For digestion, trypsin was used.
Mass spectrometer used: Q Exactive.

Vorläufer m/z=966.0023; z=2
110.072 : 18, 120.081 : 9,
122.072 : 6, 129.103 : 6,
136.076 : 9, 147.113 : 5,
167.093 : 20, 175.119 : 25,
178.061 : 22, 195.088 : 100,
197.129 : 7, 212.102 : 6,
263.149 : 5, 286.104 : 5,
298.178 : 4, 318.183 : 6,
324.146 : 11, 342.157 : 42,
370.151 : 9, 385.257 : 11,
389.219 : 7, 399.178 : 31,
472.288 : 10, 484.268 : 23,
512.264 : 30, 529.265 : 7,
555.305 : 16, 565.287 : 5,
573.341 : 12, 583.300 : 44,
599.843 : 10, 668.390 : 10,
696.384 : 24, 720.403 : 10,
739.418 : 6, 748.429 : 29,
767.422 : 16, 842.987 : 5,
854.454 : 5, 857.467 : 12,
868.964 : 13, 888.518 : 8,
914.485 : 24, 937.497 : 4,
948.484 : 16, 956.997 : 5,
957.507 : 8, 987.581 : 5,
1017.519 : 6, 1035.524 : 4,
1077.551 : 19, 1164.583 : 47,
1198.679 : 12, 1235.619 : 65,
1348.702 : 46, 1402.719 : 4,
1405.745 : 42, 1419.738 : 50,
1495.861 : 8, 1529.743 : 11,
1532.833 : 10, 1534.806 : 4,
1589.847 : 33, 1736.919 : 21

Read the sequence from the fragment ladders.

A neutral mass of 1929.990 Da follows from the precursor at m/z 966.0023 with charge 2+.

y series, C-terminal residue first, counted from water plus a proton (19.018):
y1 175.119: +156.101 = R
y3 385.257: +210.138 = a gap that may be L/I + P (this step gives no order)
y4 472.288: +87.031 = S
y5 573.341: +101.053 = T
y6 720.403: +147.062 = F
y7 857.467: +137.064 = H
y8 914.485: +57.018 = G
y9 1077.551: +163.066 = Y
y10 1164.583: +87.032 = S
y11 1235.619: +71.036 = A
y12 1348.702: +113.083 = L/I
y13 1419.738: +71.036 = A
y14 1532.833: +113.095 = L/I
y15 1589.847: +57.014 = G
y16 1736.919: +147.072 = F
Difference between MH+ and the last y ion: 194.08 = a gap that may be G + H (this step gives no order)

b series, read from the N-terminus, beginning at a proton (1.007):
b2 195.088: +194.081 = a gap that may be G + H (this step gives no order)
b3 342.157: +147.069 = F
b4 399.178: +57.021 = G
b5 512.264: +113.086 = L/I
b6 583.300: +71.036 = A
b7 696.384: +113.084 = L/I
b8 767.422: +71.038 = A
b9 854.454: +87.032 = S
b10 1017.519: +163.065 = Y

Sequence with mass gaps: [194.081]FGLALASYGHFTS[210.138]R. Mass does not tell L from I, so L stands for either.

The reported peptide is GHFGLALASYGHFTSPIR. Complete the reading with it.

The gap of 194.081 is GH, calculated 194.080.
The gap of 210.138 is PI, calculated 210.137.
The peptide's calculated mass is 1929.985 Da.

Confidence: 99%
Peak identities: 110.072 = imm(H) | 120.081 = imm(F) | 136.076 = imm(Y) | 167.093 = a2 | 175.119 = y1 | 195.088 = b2 | 298.178 = int(SPI) | 318.183 = int(FGL) | 324.146 = b3-H2O | 342.157 = b3 | 385.257 = y3 | 389.219 = int(FGLA) | 399.178 = b4 | 472.288 = y4 | 484.268 = a5 | 512.264 = b5 | 555.305 = a6 | 565.287 = b6-H2O | 573.341 = y5 | 583.300 = b6 | 668.390 = a7 | 696.384 = b7 | 720.403 = y6 | 767.422 = b8 | 854.454 = b9 | 857.467 = y7 | 868.964 = y16^2 | 914.485 = y8 | 937.497 = y17^2 | 956.997 = precursor-H2O^2 | 1017.519 = b10 | 1077.551 = y9 | 1164.583 = y10 | 1235.619 = y11 | 1348.702 = y12 | 1402.719 = y13-NH3 | 1419.738 = y13 | 1532.833 = y14 | 1589.847 = y15 | 1736.919 = y16